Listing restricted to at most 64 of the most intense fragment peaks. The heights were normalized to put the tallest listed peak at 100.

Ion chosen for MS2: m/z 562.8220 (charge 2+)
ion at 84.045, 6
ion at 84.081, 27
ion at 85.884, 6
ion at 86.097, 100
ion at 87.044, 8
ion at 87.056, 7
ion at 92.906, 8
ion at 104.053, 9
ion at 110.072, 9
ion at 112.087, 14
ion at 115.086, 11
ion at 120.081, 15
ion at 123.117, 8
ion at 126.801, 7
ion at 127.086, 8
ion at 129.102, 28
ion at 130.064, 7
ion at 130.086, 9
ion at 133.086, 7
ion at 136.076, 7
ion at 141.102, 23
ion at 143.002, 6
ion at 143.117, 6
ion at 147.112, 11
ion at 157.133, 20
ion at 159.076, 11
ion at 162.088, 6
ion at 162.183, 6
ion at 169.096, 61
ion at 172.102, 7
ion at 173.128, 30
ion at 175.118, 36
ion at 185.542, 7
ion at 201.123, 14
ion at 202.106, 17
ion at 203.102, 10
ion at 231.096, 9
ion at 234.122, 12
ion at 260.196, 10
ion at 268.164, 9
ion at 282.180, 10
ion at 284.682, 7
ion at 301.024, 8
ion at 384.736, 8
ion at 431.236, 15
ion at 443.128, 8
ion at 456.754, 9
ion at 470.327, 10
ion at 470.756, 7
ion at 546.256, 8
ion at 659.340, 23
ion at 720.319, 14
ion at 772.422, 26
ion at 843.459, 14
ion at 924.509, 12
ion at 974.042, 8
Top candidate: AIPAILDAANR
Match probability: 99%
Alternatives: none
Mods: none | Molecular formula: C49H85N15O15 | Calculated mass: 1123.6350 Da | Intensity explained: 35% | Bond coverage: 7 of 10 | Taxon: Nitrospira moscoviensis | Precursor neutral mass: 1123.629 Da
Identified fragments: immonium L/I at 86.097 | immonium N at 87.056 | immonium R-NH3 at 112.087 | a2+ at 157.133 | y1+ at 175.118 | b3+ at 282.180 | y4+ at 431.236 | y9++ at 470.756 | y5+ at 546.256 | y6+ at 659.340 | y7+ at 772.422 | y8+ at 843.459

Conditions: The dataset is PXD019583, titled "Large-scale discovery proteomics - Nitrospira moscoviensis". Source organism: Nitrospira moscoviensis. Experimental condition: run type: fraction series; strain: M-1; genome: NZ_CP011801.1; material: cells; medium: NOB mineral salts medium with nitrite; setting: membrane bioreactor, steady state; extract: soluble protein fraction, high pH reversed-phase fractionated; fraction: high pH fraction 8. Proteolysis: trypsin. The instrument used was Q Exactive.